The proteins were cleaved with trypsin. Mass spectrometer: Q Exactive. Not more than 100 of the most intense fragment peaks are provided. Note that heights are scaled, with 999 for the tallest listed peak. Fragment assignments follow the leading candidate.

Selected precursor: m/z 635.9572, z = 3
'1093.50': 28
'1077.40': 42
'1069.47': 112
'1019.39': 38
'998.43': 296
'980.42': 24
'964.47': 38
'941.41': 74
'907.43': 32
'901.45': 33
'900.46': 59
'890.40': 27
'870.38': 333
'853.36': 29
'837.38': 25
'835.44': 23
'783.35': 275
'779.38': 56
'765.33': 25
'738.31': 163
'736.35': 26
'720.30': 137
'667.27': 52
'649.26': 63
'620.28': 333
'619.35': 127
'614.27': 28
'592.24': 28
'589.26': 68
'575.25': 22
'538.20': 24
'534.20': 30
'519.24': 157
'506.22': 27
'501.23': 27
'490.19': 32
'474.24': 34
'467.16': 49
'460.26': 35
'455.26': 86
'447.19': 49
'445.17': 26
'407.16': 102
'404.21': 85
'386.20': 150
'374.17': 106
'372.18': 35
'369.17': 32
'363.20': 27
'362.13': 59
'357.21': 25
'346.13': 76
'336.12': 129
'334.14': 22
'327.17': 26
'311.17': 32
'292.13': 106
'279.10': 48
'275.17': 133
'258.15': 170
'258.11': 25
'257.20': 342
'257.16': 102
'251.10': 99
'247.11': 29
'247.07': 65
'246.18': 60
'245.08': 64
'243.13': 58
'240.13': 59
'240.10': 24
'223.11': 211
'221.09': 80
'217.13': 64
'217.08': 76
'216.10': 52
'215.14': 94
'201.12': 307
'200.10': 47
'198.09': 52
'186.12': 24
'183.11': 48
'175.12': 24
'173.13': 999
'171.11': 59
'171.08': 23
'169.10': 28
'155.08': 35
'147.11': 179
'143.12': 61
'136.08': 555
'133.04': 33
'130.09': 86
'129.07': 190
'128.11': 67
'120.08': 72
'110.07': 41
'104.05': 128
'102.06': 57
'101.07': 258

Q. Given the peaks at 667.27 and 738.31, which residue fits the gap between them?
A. For a gap of 71.04, the match is alanine (A), with residue mass 71.04.

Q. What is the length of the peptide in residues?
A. A total of 18 residues.

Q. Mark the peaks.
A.
147.11: y1
275.17: y2
404.21: y3
519.24: y4
620.28: y5
783.35: y6
870.38: y7
941.41: y8
998.43: y9
1069.47: y10
853.36: y16²⁺
201.12: b2
447.19: b4
667.27: b6
738.31: b7
837.38: b8
130.09: y1-NH3
257.16: y2-H2O
258.15: y2-NH3
386.20: y3-H2O
501.23: y4-H2O
765.33: y6-H2O
980.42: y9-H2O
183.11: b2-H2O
592.24: b5-H2O
649.26: b6-H2O
720.30: b7-H2O
890.40: b9-H2O
173.13: a2
129.07: int. GA
143.12: int. AV-CO
171.11: int. AV
198.09: int. GAS-H2O
200.10: int. AGA
216.10: int. GAS
217.08: int. TD
221.09: int. YG
223.11: int. SY-CO
240.10: int. EQ-H2O
245.08: int. DE
247.07: int. MD
251.10: int. SY
258.11: int. EQ
279.10: int. DY
292.13: int. YGA
336.12: int. DYG
407.16: int. DYGA
101.07: immonium Q
102.06: immonium E
104.05: immonium M
136.08: immonium Y

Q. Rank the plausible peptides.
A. TVMDYGAVAGASYTDEQK
Conf.: very strong

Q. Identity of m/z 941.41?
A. Identity of m/z 941.41: y8 - the last 8 residues (ASYTDEQK), charge 1+.

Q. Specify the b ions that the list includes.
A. b2, b4, b6, b7 and b8.

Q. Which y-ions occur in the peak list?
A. y1, y2, y3, y4, y5, y6, y7, y8, y9, y10 and y16.